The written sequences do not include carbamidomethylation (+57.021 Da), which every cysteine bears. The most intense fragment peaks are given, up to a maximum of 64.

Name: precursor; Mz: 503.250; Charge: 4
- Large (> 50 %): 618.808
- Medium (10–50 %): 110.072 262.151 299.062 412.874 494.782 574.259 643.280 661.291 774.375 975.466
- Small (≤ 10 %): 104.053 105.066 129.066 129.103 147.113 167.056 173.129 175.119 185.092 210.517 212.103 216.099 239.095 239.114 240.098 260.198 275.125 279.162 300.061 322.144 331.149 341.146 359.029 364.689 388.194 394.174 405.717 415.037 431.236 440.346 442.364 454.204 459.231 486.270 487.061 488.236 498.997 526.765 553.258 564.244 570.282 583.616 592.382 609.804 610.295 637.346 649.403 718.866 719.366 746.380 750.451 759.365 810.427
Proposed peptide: RGSSADSLPSHRPSPTDSR
Confidence: confident
Modifications: none
Chemical formula: C80H132N30O31
Monoisotopic mass: 2008.9675 Da
Protein: Rho guanine nucleotide exchange factor TIAM2 (TIAM2, Q8IVF5)
Protein's organism: Homo sapiens
Residues the ladder does not order: R1-S4, H11-R12, P13-D17
Explained peaks: 618.808 [y11^2], 661.291 [b7], 262.151 [y2], 412.874 [y11^3], 574.259 [b6], 110.072 [Imm-H], 643.280 [b7-H2O], 774.375 [b8], 570.282 [y10^2], 746.380 [a8], 609.804 [y11-H2O^2], 610.295 [y11-NH3^2], 526.765 [y9^2], 459.231 [b5], 583.616 [b17^3], 175.119 [y1], 759.365 [y7], 331.149 [b7^2], 322.144 [b7-H2O^2], 388.194 [b4], 431.236 [a5], 719.366 [y13^2 isotope], 498.997 [parent-NH3^4], 185.092 [internal-PS], 718.866 [y13^2]

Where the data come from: The sample originates from Homo sapiens. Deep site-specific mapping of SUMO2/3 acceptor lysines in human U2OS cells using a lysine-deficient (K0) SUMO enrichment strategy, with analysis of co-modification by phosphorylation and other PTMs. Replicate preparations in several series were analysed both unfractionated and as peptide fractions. The sample: strain: U2OS; material: cells; method: Q Exactive HF; fraction: F4. Protease: trypsin. Precursors were fragmented using HCD.